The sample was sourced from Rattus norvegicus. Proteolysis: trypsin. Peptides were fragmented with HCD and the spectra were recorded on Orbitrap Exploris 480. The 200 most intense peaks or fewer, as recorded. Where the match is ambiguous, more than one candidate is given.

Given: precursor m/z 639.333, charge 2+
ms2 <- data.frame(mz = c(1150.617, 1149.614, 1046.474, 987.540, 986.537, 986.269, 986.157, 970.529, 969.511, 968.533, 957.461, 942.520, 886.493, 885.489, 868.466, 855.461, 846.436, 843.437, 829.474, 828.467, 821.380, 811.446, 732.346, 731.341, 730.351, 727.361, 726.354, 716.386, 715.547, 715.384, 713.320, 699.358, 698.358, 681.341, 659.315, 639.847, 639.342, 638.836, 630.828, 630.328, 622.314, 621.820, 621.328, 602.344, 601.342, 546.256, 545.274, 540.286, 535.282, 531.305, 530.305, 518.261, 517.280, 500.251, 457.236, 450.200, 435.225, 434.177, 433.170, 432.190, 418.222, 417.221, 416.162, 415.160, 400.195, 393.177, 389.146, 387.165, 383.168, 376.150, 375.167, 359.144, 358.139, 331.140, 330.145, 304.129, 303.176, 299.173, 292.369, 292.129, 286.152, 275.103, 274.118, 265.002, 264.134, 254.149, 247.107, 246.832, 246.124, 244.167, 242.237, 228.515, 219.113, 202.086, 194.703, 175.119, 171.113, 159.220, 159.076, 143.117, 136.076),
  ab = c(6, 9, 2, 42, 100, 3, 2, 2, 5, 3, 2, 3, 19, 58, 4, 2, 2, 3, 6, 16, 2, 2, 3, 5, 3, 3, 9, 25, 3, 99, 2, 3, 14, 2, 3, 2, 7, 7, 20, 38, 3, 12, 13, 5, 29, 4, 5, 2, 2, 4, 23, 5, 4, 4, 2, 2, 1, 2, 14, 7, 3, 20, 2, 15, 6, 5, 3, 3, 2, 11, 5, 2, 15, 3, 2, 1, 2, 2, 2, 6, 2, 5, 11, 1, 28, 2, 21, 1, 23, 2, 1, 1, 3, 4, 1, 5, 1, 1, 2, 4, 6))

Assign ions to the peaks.
y1 +R (175.119), y2 +Q (303.176), y3 +N (417.221), y4 +I (530.305), y5 +A (601.342), y6 +N (715.384), y7 +I (828.467), y8 +G (885.489), y9 +T (986.537), b2 +QY (292.129), b3 +T (393.177), b4 +G (450.200), y2-NH3 (286.152), y3-NH3 (400.195), y6-NH3 (698.358), y7-NH3 (811.446), y8-NH3 (868.466), y9-H2O (968.533), y9-NH3 (969.511), b2-H2O (274.118), b2-NH3 (275.103), b3-H2O (375.167), b3-NH3 (376.150), b4-H2O (432.190), b4-NH3 (433.170), b5-H2O (545.274), b5-NH3 (546.256), b6-H2O (659.315), b7-H2O (730.351), b7-NH3 (731.341), b8-H2O (843.437), a2 (264.134), precursor-H2O^2 (630.328), int(GI-CO) (143.117), int(TG) (159.076), int(GI) (171.113), int(INA) (299.173), int(YTGI) (435.225), Imm-Y (136.076), y3 13C (418.222), b4-NH3 13C (434.177), y4 13C (531.305), y5 13C (602.344), precursor-H2O^2 13C (630.828), y6-NH3 13C (699.358), y6 13C (716.386), b7-NH3 13C (732.346), y7 13C (829.474), y8 13C (886.493), y9 13C (987.540)

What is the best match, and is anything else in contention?
QYTGINAINQR
Conf.: 0.99

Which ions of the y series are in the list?
y1, y2, y3, y4, y5, y6, y7, y8 and y9.

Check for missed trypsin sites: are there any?
Count: 0.